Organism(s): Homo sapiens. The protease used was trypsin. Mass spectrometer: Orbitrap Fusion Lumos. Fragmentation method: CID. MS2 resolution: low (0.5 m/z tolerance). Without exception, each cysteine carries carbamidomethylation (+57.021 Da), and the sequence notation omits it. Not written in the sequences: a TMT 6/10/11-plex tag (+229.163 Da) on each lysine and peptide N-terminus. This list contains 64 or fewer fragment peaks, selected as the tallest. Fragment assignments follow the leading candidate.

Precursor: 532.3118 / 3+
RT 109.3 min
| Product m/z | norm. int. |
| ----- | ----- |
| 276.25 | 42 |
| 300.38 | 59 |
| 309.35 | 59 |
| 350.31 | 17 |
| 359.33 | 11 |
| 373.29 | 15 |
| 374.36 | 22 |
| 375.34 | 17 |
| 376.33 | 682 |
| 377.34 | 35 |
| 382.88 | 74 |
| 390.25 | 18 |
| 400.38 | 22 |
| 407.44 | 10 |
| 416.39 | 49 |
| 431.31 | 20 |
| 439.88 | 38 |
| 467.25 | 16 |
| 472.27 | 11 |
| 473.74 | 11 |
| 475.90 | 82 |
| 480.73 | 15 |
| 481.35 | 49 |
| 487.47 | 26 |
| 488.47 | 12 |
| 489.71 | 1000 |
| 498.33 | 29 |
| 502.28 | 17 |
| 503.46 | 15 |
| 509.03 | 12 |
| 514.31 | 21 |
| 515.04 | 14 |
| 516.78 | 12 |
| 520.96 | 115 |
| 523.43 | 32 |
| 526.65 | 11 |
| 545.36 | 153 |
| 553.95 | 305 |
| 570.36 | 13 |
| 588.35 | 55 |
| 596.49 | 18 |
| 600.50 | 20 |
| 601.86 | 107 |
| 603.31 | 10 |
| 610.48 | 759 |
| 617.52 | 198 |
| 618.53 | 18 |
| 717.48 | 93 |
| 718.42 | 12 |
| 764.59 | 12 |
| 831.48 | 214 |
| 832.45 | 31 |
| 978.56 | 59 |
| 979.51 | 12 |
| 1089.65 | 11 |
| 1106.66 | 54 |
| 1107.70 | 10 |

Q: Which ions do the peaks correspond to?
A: 376.33 (y1 +K), 617.52 (y3 +QI), 309.35 (y3 2+), 382.88 (y4 2+ +F), 439.88 (y5 2+ +N), 400.38 (b2 +GL), 487.47 (b3 +S), 588.35 (b4 +T), 717.48 (b5 +E), 831.48 (b6 +N), 416.39 (b6 2+), 978.56 (b7 +F), 489.71 (b7 2+), 1106.66 (b8 +Q), 553.95 (b8 2+), 610.48 (b9 2+ +I), 377.34 (y1 isotope), 618.53 (y3 isotope), 718.42 (b5 isotope), 832.45 (b6 isotope), 979.51 (b7 isotope), 1107.70 (b8 isotope)

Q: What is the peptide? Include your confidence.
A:
- GLSTENFQIK (prob. 0.99)

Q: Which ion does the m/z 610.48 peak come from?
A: m/z 610.48 is assigned as b9 2+, that is, the first 9 residues (GLSTENFQI), charge 2+.

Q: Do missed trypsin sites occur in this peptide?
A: Zero missed sites.

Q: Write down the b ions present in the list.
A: b2, b3, b4, b5, b6, b7, b8 and b9.

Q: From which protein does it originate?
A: Tetratricopeptide repeat protein 1 (TTC1, Q99614), residues 263 to 272.